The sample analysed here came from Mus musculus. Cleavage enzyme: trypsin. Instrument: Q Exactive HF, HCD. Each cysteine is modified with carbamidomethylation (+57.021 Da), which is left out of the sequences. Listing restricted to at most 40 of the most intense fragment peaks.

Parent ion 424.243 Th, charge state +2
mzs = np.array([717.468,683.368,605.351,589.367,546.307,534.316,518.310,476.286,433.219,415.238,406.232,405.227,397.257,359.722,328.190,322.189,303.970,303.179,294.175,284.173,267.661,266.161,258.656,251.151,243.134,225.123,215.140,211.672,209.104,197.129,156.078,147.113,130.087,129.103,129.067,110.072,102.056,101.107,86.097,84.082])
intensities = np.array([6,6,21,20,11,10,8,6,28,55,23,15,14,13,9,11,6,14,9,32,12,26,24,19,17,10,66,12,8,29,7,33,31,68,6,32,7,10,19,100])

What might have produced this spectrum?
* ELAHIHK: 0.99

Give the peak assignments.
84.08: immonium K-NH3; 86.10: immonium L/I; 101.11: immonium K; 102.06: a1; 110.07: immonium H; 129.10: y1-H2O; 130.09: y1-NH3; 147.11: y1; 209.10: int(AH); 215.14: a2; 225.12: b2-H2O; 243.13: b2; 251.15: int(HI); 266.16: y2-H2O; 267.66: y4^2; 284.17: y2; 303.18: y5^2; 322.19: int(LAH); 359.72: y6^2; 397.26: y3; 415.24: p-H2O^2; 433.22: b4-H2O; 534.32: y4; 546.31: b5-H2O; 605.35: y5; 683.37: b6-H2O

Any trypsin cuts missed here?
Count: 0.

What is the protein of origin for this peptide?
Myosin-binding protein H (Mybph, P70402), residues 363 to 369.

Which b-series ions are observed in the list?
b2.

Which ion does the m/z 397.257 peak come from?
The signal at m/z 397.257 is annotated y3: the last 3 residues (IHK), charge 1+.